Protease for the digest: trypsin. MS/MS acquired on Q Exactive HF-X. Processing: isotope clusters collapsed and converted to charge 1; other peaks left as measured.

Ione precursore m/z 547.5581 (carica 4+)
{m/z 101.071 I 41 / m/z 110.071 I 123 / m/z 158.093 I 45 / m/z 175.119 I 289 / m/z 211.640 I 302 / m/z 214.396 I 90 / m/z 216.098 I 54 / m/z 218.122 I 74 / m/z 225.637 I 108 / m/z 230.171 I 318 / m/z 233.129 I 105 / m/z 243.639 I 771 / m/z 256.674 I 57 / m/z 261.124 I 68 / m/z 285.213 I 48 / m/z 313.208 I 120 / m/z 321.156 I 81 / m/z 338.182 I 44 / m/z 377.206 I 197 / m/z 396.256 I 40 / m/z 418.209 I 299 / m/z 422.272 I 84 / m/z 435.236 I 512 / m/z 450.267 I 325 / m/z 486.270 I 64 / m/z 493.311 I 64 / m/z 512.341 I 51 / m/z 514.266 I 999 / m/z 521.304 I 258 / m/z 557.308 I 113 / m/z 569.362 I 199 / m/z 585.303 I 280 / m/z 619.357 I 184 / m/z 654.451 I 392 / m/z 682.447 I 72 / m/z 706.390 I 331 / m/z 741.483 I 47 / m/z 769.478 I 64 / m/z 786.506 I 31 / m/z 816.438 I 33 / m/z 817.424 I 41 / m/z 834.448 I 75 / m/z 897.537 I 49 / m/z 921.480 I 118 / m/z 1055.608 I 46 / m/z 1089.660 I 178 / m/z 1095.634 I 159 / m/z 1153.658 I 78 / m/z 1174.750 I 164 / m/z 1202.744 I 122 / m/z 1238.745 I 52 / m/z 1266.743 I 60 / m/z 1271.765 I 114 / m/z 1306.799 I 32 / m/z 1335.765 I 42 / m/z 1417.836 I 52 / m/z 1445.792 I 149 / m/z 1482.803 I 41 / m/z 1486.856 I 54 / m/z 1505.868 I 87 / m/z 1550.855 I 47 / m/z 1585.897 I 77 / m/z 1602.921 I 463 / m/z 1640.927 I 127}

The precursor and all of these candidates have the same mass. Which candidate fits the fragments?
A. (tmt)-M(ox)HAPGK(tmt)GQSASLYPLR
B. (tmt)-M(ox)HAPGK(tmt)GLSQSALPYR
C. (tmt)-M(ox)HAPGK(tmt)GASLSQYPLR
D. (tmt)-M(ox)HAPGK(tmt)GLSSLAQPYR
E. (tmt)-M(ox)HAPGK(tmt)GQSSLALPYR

B fits best. b and y ions matched: 7 for A, 15 for B, 7 for C, 13 for D and 11 for E.

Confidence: almost certain, 99%
Assigned peaks:
ion	m/z
immonium Q	101.071
immonium H	110.071
y(1)-NH3	158.093
y(1)	175.119
internal-SQ	216.098
y(3)++	218.122
whole tag	230.171
internal-PY-CO	233.129
internal-PY	261.124
y(2)-NH3	321.156
y(2)	338.182
b(1)	377.206
y(3)-NH3	418.209
y(3)	435.236
b(2)-CH4SO	450.267
a(2)	486.270
internal-PGK(tmt)	512.341
b(2)	514.266
b(3)-CH4SO	521.304
a(3)	557.308
internal-PGK(tmt)G	569.362
b(3)	585.303
y(5)	619.357
internal-PGK(tmt)GL	682.447
y(6)	706.390
internal-PGK(tmt)GLS	769.478
y(7)-H2O	816.438
y(7)-NH3	817.424
y(7)	834.448
y(8)	921.480
b(7)-CH4SO	1089.660
b(7)	1153.658
b(8)-CH4SO	1202.744
a(8)	1238.745
b(8)	1266.743
b(9)-H2O	1335.765
b(10)-CH4SO	1417.836
y(12)	1505.868
b(11)-H2O	1550.855
y(13)-NH3	1585.897
y(13)	1602.921